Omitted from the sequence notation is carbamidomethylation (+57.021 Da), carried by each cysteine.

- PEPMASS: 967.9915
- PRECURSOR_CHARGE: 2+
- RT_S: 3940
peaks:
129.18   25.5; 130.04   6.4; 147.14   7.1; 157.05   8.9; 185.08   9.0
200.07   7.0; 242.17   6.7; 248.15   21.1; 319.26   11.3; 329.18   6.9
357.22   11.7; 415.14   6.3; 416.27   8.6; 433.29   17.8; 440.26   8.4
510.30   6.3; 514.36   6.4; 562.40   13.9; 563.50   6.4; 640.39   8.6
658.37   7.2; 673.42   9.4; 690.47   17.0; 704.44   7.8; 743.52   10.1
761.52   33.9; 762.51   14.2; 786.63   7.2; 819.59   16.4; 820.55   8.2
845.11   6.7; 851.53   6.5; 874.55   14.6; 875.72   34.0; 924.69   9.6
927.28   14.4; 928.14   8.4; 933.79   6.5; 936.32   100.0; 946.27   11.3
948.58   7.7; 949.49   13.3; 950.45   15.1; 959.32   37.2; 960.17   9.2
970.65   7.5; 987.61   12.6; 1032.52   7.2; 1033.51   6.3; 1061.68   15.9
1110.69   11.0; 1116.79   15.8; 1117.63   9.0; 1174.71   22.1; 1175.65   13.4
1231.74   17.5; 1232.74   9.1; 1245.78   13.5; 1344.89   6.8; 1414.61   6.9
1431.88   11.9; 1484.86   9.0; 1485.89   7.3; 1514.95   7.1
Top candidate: KLDM(+15.99)SLDELIAQENATK, 99%
Mods: oxidation on M4
Elemental formula: C81H139N21O31S
Precursor mass error: +0.9 ppm
Protein's organism: Toxoplasma gondii
Observed mass: 1933.968 Da
Ions assigned:
y1+: 147.14
y2+: 248.15
y3+: 319.26
y4+: 433.29
y5+: 562.40
y6+: 690.47
y7+: 761.52
y8+: 874.55
y9+: 987.61
y10+: 1116.79
y11+: 1231.74
y12+: 1344.89
y13+: 1431.88
b2+: 242.17
b3+: 357.22
b6+: 704.44
b7+: 819.59
b8+: 948.58
b9+: 1061.68
b10+: 1174.71
b11+: 1245.78
y1-H2O+: 129.18
y4-NH3+: 416.27
y7-H2O+: 743.52
y9-NH3+: 970.65
b13-H2O+: 1484.86
a3+: 329.18
p-H2O++: 959.32
y7+ M+1: 762.51
b7+ M+1: 820.55
y10+ M+1: 1117.63
b10+ M+1: 1175.65
y11+ M+1: 1232.74

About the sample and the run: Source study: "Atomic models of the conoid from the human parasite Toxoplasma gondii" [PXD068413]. The biological material was derived from Toxoplasma gondii. Digestion protease: trypsin. Measured on Orbitrap Eclipse. Expect fragment mass errors of up to 0.5 m/z.